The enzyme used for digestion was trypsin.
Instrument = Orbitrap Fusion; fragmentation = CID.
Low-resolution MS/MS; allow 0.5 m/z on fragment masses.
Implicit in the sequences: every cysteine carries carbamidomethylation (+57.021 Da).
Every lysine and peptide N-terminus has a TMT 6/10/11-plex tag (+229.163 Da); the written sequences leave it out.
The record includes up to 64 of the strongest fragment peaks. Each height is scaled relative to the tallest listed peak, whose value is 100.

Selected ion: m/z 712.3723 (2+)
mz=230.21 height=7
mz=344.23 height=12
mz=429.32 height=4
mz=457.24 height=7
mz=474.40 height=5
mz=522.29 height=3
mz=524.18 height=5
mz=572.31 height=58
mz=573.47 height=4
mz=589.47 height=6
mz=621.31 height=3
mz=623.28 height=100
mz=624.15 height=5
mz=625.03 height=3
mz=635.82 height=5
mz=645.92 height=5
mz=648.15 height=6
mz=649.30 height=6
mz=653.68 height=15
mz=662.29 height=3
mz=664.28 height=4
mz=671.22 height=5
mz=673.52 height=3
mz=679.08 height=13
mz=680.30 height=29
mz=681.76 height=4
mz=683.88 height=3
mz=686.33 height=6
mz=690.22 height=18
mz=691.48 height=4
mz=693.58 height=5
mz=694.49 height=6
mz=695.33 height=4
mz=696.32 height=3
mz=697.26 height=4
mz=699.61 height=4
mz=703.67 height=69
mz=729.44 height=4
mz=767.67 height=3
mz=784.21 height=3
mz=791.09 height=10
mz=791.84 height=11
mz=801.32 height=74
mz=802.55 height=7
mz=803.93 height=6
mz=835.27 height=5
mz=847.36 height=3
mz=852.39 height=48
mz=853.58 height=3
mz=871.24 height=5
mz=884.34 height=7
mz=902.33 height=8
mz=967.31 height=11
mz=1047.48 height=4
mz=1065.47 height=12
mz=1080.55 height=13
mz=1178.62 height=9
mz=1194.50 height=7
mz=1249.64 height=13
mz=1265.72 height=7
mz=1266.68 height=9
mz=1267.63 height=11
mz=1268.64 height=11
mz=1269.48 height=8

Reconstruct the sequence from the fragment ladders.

The neutral mass is 1422.730 Da for the 2+ precursor at m/z 712.3723.

y series read C-terminus first; origin at water plus a proton (19.018):
y? 522.29: +503.27 = a gap of unknown composition
y? 623.28: +100.99 = T
y? 852.39: +229.11 = a gap (could be D + N, or Q + T, in either order)
y? 967.31: +114.92 = D
y? 1080.55: +113.24 = L/I
Difference between MH+ and the last y ion: 343.19 = N with the terminal +229.16

b series, reading in from the N-terminus, initial value a proton (1.007):
b1 344.23: +343.22 = N with the terminal +229.16
b2 457.24: +113.01 = L/I
b3 572.31: +115.07 = D
b4 686.33: +114.02 = N
b5 801.32: +114.99 = D
b6 902.33: +101.01 = T
b7 1065.47: +163.14 = Y
b8 1178.62: +113.15 = L/I
b9 1249.64: +71.02 = A
The gap from the last b ion to the whole peptide (MH+, less water) is 156.09, which corresponds to R

Calculated mass 1422.731 Da; matched peptide NLDNDTYLAR. Telling L from I takes more than these masses.

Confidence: 99%
Identified fragments:
| m/z | ion |
|---|---|
| 344.23 | b1 |
| 429.32 | a2 |
| 457.24 | b2 |
| 522.29 | y4 |
| 572.31 | b3 |
| 573.47 | b3 13C |
| 623.28 | y5 |
| 624.15 | y5 13C |
| 686.33 | b4 |
| 703.67 | precursor-H2O++ |
| 801.32 | b5 |
| 835.27 | y7-NH3 |
| 852.39 | y7 |
| 853.58 | y7 13C |
| 884.34 | b6-H2O |
| 902.33 | b6 |
| 967.31 | y8 |
| 1047.48 | b7-H2O |
| 1065.47 | b7 |
| 1080.55 | y9 |
| 1178.62 | b8 |
| 1249.64 | b9 |